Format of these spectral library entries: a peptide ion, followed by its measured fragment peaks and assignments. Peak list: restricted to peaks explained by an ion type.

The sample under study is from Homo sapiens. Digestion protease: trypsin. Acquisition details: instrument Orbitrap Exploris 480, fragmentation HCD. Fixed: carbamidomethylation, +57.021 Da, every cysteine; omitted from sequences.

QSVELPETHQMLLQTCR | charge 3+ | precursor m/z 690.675
110.0710 11 imm H
175.1186 5 y1+
188.1019 5 a2+
198.0864 10 b2-H2O+
216.0968 7 b2+
229.1173 10 int VE
239.1125 4 int TH
297.1540 8 b3-H2O+
298.1383 11 b3-NH3+
335.1496 3 y2+
426.1951 6 b4-H2O+
427.1805 21 b4-NH3+
436.1962 8 y3+
539.2793 4 b5-H2O+
564.2561 15 y4+
593.2630 6 int PETHQ
593.7940 11 y9++
644.3178 17 y10++
677.3384 19 y5+
684.6693 43 precursor-H2O+++
708.8496 3 y11++
748.8573 14 y12-NH3++
757.3643 100 y12++
790.4244 12 y6+
813.9048 22 y13++
866.4318 5 b8-H2O+
869.4219 7 y14-H2O++
878.4249 16 y14++
921.4601 21 y7+
927.9621 12 y15++
1049.5247 25 y8+
1186.5763 6 y9+
Match confidence: 0.99

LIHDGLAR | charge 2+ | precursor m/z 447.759
110.0708 24 imm H
158.0918 2 y1-NH3+
175.1180 10 y1+
199.1795 25 a2+
227.1739 3 b2+
251.1486 3 int IH
253.0916 6 int HD
325.6695 2 y6-H2O++
334.6757 100 y6++
346.2236 2 b3-H2O+
364.2324 6 b3+
391.2178 12 y7++
416.2597 21 y4+
438.7568 4 precursor-H2O++
479.2593 1 b4+
514.2613 1 y5-NH3+
531.2856 34 y5+
651.3207 3 y6-NH3+
668.3436 49 y6+
781.4282 3 y7+
Match confidence: 0.99